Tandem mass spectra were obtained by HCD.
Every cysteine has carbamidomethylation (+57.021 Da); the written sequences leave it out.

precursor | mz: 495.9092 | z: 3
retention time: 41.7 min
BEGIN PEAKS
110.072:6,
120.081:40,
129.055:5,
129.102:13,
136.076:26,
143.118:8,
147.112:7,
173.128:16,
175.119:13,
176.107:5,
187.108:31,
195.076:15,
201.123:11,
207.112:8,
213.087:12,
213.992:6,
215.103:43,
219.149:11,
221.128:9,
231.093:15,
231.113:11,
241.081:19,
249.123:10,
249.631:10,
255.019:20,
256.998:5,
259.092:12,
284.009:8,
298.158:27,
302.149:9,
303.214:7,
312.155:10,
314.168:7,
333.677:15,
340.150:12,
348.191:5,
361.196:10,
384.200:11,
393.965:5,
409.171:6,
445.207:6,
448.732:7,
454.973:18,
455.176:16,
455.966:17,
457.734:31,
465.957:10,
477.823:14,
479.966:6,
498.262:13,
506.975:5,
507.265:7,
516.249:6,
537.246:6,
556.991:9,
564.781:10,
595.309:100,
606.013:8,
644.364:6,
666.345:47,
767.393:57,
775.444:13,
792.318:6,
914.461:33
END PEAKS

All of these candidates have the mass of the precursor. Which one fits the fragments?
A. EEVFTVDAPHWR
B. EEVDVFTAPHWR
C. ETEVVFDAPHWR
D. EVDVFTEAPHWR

Answer: B, EEVDVFTAPHWR. How many b and y ions match? 10 for A, 14 for B, 9 for C and 8 for D.

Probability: 0.99
Fragment assignments:
imm(H) 110.07
imm(F) 120.08
y1 175.12
int VD-CO 187.11
int VD 215.10
int FT-CO 221.13
int FT-H2O 231.11
b2-H2O 241.08
int FT 249.12
y3 2+ 249.63
b2 259.09
y4 2+ 298.16
int VDV 314.17
y5 2+ 333.68
b3-H2O 340.15
int VFT 348.19
y2 361.20
y6 2+ 384.20
y7-H2O 2+ 448.73
b4-H2O 455.18
y7 2+ 457.73
y8 2+ 507.27
y9 2+ 564.78
y4 595.31
y5 666.35
y6 767.39
y7 914.46